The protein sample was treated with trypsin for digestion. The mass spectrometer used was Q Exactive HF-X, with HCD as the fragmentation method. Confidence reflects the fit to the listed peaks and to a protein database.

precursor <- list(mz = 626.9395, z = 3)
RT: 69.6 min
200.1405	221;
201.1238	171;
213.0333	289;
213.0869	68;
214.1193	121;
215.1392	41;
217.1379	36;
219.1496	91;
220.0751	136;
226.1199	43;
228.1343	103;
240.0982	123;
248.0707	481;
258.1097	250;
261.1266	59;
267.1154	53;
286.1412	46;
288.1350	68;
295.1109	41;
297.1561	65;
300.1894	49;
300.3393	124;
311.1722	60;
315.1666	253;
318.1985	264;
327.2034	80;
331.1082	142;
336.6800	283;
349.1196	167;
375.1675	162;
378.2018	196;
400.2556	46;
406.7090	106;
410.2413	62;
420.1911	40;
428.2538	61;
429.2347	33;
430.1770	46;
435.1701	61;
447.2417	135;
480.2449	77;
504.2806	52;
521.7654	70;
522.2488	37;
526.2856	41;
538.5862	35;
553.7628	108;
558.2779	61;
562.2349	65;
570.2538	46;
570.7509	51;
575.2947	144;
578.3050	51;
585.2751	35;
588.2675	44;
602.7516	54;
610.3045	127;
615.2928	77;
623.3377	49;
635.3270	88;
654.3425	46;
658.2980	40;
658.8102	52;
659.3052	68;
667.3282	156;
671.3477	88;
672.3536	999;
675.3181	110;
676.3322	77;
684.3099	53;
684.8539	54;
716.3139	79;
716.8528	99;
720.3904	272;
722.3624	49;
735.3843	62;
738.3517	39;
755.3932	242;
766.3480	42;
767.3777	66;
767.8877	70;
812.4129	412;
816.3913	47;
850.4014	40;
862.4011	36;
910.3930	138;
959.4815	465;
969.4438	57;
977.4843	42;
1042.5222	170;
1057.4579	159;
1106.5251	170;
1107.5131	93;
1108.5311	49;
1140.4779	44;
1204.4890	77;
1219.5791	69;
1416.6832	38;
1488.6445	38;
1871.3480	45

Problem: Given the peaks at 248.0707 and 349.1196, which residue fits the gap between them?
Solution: The gap amounts to 101.0489; the matching residue is threonine (T) at residue mass 101.0477.

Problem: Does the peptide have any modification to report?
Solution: Yes, namely carbamidomethylation on C2, oxidation on M7, phosphorylation on T10 and a heavy SILAC label on R15.

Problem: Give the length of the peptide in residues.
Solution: 15 residues long.

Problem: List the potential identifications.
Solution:
#1 SC[+57.0215]TVNIM[+15.9949]FGT[+79.9663]PQEHR[+6.0201] - near certain, 99%

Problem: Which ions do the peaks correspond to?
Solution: internal NI-CO at 200.1405, internal TV at 201.1238, internal VN at 214.1193, a2 at 220.0751, internal PQ at 226.1199, internal NI at 228.1343, internal QE-H2O at 240.0982, b2 at 248.0707, internal QE at 258.1097, internal IM[+15.9949] at 261.1266, internal M[+15.9949]F-CO at 267.1154, internal M[+15.9949]F at 295.1109, internal TVN-H2O at 297.1561, y2-H2O at 300.1894, internal TVN at 315.1666, y2 at 318.1985, internal VNI at 327.2034, b3-H2O at 331.1082, y5++ at 336.6800, b3 at 349.1196, internal NIM[+15.9949] at 375.1675, y6-H3PO4++ at 378.2018, y7-H3PO4++ at 406.7090, internal TVNI at 428.2538, y3-H2O at 429.2347, b4-H2O at 430.1770, y3 at 447.2417, y8-H3PO4++ at 480.2449, y9-H3PO4++ at 553.7628, y4-NH3 at 558.2779, b5 at 562.2349, y9-CH4SO++ at 570.7509, y4 at 575.2947, y9++ at 602.7516, y10-H3PO4++ at 610.3045, y5-H2O at 654.3425, y11-H3PO4++ at 667.3282, y5 at 672.3536, b6 at 675.3181, y11++ at 716.3139, y12-H3PO4++ at 716.8528, y6-H3PO4 at 755.3932, y13-H3PO4++ at 767.3777, y7-H3PO4 at 812.4129, y7 at 910.3930, y8-H3PO4 at 959.4815, y8 at 1057.4579, y9-H3PO4 at 1106.5251, y9 at 1204.4890

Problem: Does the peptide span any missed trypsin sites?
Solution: Missed sites: 0.

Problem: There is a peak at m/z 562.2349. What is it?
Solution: The signal at m/z 562.2349 is annotated b5: the first 5 residues (SCTVN), charge 1+.

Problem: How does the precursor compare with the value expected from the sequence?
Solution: Calculated m/z: 626.9372; error: +3.7 ppm.

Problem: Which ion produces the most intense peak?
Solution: At m/z 672.3536 the ion is y5, which denotes the last 5 residues (PQEHR), charge 1+.